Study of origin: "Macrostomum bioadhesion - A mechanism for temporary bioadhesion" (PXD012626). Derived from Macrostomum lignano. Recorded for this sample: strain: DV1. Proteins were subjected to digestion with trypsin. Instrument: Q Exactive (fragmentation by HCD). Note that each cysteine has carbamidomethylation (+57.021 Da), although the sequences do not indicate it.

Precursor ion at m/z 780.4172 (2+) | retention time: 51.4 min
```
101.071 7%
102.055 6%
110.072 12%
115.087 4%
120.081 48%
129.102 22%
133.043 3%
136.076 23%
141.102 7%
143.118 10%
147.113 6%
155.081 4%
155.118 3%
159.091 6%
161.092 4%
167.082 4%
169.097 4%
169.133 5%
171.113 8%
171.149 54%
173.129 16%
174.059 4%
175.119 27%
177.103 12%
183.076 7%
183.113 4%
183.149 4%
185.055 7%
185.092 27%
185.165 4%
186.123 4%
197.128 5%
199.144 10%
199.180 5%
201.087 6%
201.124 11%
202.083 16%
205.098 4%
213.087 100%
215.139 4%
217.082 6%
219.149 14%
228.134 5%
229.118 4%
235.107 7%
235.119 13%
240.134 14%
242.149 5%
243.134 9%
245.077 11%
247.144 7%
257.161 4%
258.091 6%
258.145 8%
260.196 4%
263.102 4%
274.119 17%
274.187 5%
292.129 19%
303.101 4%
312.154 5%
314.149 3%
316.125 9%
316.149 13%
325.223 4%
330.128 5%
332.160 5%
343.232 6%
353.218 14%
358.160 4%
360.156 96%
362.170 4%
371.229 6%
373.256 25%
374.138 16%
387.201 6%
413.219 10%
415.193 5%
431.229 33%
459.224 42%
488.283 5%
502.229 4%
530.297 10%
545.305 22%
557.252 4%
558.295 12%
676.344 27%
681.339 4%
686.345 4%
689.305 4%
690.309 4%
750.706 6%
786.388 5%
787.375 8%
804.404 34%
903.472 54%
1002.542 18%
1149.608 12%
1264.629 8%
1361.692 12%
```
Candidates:
* VVPDFVVQMGDVVR	99%
PTMs: none | Molecular formula: C70H114N18O20S | Theoretical neutral mass: 1558.8177 Da | Precursor mass error: +1.3 ppm | Cleavages seen: 12 of 13 | Protein match: Peptidyl-prolyl cis-trans isomerase (BOX15_Mlig012324g1, A0A267GXI0) | Position in protein: 104-117 | Organism: Macrostomum lignano | Residues whose order the peaks leave open: none
Ions assigned: [(101.071, "imm Q"), (120.081, "imm F"), (171.149, "a2"), (175.119, "y1"), (199.144, "b2"), (257.161, "y2-NH3"), (274.187, "y2"), (312.154, "VPD internal"), (360.156, "PDF internal"), (362.170, "DFV internal"), (373.256, "y3"), (459.224, "VPDF internal"), (488.283, "y4"), (530.297, "a5"), (545.305, "y5"), (558.295, "b5"), (676.344, "y6"), (786.388, "y7-H2O"), (787.375, "y7-NH3"), (804.404, "y7"), (903.472, "y8"), (1002.542, "y9"), (1149.608, "y10"), (1264.629, "y11"), (1361.692, "y12")]